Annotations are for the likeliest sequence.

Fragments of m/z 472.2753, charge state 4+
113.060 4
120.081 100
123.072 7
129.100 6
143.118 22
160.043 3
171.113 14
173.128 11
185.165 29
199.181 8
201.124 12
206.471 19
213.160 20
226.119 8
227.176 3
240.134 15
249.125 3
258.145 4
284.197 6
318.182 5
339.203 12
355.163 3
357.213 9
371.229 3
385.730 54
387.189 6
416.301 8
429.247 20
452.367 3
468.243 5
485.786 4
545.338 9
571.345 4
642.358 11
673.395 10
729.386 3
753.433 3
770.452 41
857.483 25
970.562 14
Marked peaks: 416.301 = y3 +IRK, 545.338 = y4 +E, 673.395 = y5 +Q, 770.452 = y6 +P, 385.730 = y6^2, 857.483 = y7 +S, 429.247 = y7^2, 970.562 = y8 +L, 485.786 = y8^2, 213.160 = b2 +VI, 357.213 = b4 +GS, 753.433 = y6-NH3, 339.203 = b4-H2O, 185.165 = a2, 143.118 = internal-IG-CO, 171.113 = internal-IG, 173.128 = internal-SI-CO, 199.181 = internal-IL-CO, 201.124 = internal-SI, 226.119 = internal-PQ, 227.176 = internal-IL, 240.134 = internal-IGS-H2O, 258.145 = internal-IGS, 284.197 = internal-GIL, 318.182 = internal-FGI, 355.163 = internal-PQE, 371.229 = internal-IGSI, 387.189 = internal-GSIE, 468.243 = internal-PQEI, 120.081 = imm F
Interpretation: VIGSIEFGILSPQEIRK - 0.99
Mods: none; Formula: C86H144N22O25; Intensity explained: 88%; Bonds covered: 8 of 16; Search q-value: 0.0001; Precursor neutral mass: 1885.072 Da

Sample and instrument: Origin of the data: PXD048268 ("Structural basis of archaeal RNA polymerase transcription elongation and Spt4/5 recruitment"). Taxonomy: Pyrococcus furiosus. Conditions of this sample: material: His-tag affinity eluate from cell lysate; genotype: His-tagged rpoD (RNA polymerase subunit D); treatment: pulldown bait: His-tagged RNA polymerase; time: 12 hours growth; medium: half-strength SME with yeast extract, peptone, pyruvate; setting: 95 °C, anaerobic. Digestion of the proteins employed trypsin. Mass spectrometer used: Q Exactive HF.